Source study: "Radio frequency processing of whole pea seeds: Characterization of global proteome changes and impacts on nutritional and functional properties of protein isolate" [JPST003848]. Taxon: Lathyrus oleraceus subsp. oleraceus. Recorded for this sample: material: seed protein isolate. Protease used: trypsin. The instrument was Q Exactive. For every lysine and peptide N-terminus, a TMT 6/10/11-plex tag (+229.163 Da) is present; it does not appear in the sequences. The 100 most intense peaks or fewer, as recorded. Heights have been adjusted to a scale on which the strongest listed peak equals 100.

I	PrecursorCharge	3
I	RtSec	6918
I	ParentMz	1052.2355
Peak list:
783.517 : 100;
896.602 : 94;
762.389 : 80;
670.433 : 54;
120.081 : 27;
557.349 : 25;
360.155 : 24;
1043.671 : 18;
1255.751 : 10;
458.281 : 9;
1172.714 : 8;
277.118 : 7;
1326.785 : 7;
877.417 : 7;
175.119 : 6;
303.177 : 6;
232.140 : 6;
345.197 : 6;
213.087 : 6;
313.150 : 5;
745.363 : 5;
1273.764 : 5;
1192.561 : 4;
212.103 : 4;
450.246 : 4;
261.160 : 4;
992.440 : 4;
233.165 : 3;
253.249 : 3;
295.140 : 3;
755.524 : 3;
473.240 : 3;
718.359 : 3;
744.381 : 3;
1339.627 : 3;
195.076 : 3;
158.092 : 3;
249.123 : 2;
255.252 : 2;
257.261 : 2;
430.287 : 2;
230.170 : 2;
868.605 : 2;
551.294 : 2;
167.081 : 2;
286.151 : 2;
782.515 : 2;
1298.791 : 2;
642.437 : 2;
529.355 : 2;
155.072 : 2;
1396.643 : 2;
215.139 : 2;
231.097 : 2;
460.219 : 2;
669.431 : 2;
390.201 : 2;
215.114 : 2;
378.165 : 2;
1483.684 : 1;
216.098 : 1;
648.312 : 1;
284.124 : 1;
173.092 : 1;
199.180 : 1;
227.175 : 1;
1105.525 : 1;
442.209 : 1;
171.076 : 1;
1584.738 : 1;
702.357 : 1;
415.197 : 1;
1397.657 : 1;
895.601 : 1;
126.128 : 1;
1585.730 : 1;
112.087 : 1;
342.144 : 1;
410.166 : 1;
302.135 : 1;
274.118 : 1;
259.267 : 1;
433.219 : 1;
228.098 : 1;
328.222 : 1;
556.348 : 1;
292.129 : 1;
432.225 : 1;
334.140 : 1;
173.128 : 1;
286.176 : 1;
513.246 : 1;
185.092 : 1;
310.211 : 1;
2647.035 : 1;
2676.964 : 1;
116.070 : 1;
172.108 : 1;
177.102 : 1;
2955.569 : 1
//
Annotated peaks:
m/z 175.119: y1 +R
m/z 232.140: y2 +G
m/z 303.177: y3 +A
m/z 450.246: y4 +F
m/z 551.294: y5 +T
m/z 762.389: y7 +PN
m/z 877.417: y8 +D
m/z 992.440: y9 +D
m/z 1105.525: y10 +L
m/z 1192.561: y11 +S
m/z 1339.627: y12 +F
m/z 1396.643: y13 +G
m/z 1483.684: y14 +S
m/z 1584.738: y15 +T
m/z 345.197: b1 +D
m/z 458.281: b2 +L
m/z 557.349: b3 +V
m/z 670.433: b4 +L
m/z 783.517: b5 +L
m/z 896.602: b6 +L
m/z 1043.671: b7 +F
m/z 1172.714: b8 +E
m/z 1273.764: b9 +T
m/z 158.092: y1-NH3
m/z 215.114: y2-NH3
m/z 286.151: y3-NH3
m/z 433.219: y4-NH3
m/z 648.312: y6-NH3
m/z 744.381: y7-H2O
m/z 745.363: y7-NH3
m/z 1255.751: b9-H2O
m/z 1326.785: b10-H2O
m/z 430.287: a2
m/z 529.355: a3
m/z 642.437: a4
m/z 755.524: a5
m/z 868.605: a6
m/z 173.092: TA internal
m/z 185.092: DP-CO internal
m/z 199.180: LL-CO internal
m/z 212.103: PN internal
m/z 213.087: DP internal
m/z 215.139: LT internal
m/z 216.098: NT internal
m/z 227.175: LL internal
m/z 231.097: ET internal
m/z 233.165: LF-CO internal
m/z 249.123: TF internal
m/z 261.160: LF internal
m/z 274.118: SGF-H2O internal
m/z 277.118: FE internal
m/z 284.124: ETA-H2O internal
m/z 286.176: TAL internal
m/z 292.129: SGF internal
m/z 295.140: PNT-H2O internal
m/z 302.135: ETA internal
m/z 310.211: LLT-H2O internal
m/z 313.150: PNT internal
m/z 328.222: LLT internal
m/z 360.155: FET-H2O internal
m/z 378.165: FET internal
m/z 390.201: LFE internal
m/z 460.219: PNTF internal
m/z 112.087: imm R-NH3
m/z 120.081: imm F
m/z 230.170: tag ion
m/z 126.128: tag reporter
m/z 1397.657: y13 M+1
m/z 1585.730: y15 M+1
Leading candidate: DLVLLLFETALLTSGFSLDDPNTFAGR
Match probability: 99%
Other possibilities: -
Modifications: only the fixed ones | Monoisotopic mass: 3153.6801 Da | Explained intensity: 93% | Backbone bonds with an ion: 23 of 26 | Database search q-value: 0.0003 | Source protein: Heat shock protein 83 (KIW84_033455, A0A9D4Y1D3) | Location: 632-658 | Taxon: Pisum sativum | Precursor neutral mass: 3153.685 Da | Residues the ladder does not order: A10-L12, P21-N22